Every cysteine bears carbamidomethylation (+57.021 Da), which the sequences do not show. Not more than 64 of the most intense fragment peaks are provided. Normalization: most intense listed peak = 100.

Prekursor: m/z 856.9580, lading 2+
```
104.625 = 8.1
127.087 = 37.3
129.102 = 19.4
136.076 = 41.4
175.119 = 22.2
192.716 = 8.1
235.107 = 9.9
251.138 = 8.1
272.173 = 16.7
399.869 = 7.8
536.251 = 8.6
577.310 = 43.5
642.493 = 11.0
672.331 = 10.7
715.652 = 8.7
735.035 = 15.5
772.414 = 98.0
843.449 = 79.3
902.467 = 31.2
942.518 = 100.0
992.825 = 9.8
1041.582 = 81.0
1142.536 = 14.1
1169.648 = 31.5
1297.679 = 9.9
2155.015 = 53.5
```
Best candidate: VGSATQQVVAGPMQALR
Match confidence: 90%
Could also be: none
Elemental formula: C72H125N23O23S | Calculated monoisotopic mass: 1711.9039 Da | Precursor error: -1.5 ppm | Matched intensity: 56% | Protein's organism: Trypanosoma brucei | Observed mass: 1711.901 Da
Peaks accounted for: y1 +R (175.119), y7 (772.414), y8 +A (843.449), y9 +V (942.518), y10 +V (1041.582), y11 +Q (1169.648), b7 (672.331), a2 (129.102)

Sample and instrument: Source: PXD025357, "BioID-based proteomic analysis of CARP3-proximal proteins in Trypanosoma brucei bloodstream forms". Origin (species): Trypanosoma brucei. Conditions of this sample: material: cells; time: bloodstream form. Proteolysis was carried out with trypsin. Mass spectrometer: Q Exactive. Multiply charged fragments may be listed at their singly charged m/z, since the data were charge-deconvoluted.